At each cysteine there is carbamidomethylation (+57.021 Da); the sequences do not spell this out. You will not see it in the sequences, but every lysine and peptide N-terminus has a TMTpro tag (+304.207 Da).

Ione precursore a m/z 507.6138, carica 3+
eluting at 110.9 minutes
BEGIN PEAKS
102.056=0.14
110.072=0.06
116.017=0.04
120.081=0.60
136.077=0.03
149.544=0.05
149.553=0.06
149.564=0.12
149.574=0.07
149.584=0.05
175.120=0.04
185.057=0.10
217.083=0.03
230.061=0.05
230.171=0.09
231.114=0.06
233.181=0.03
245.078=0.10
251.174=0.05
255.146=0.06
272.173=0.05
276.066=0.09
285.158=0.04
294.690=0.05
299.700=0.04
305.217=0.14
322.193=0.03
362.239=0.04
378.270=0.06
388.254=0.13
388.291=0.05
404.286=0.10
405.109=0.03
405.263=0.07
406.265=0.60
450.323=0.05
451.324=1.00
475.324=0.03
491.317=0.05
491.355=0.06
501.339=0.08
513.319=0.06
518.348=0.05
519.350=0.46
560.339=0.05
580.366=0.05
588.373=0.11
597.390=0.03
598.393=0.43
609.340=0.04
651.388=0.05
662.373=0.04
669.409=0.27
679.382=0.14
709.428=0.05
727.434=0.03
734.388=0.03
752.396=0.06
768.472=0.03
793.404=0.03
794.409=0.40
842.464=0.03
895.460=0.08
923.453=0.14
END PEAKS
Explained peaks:
y(1)	451.324
b(1)	406.265
imm. F	120.081
b(2)	519.350
y(2)	598.393
b(4)	794.409
b(5)	923.453
whole tag	305.217
imm. E	102.056
b(3)	679.382
int(DE)	245.078
int(CD)	276.066
b(2)-H2O	501.339
a(5)	895.460
a(2)	491.355
a(1)	378.270
y(3)-H2O	709.428
a(3)	651.388
y(2)++	299.700
y(4)	842.464
int(CDE)	405.109
y(3)	727.434
int(DE-CO)	217.083
Ranked matches:
#1 TLCDEFK - confident
Mods: only the fixed ones
Formula: C55[13C]14H111N11[15N]4O20S
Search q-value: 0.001
Cleavage: one end was not made by the enzyme

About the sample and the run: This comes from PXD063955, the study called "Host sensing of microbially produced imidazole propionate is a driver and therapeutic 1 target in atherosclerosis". The sample originates from Mus musculus. The peptides come from proteins digested with trypsin. Measured on Orbitrap Fusion (HCD).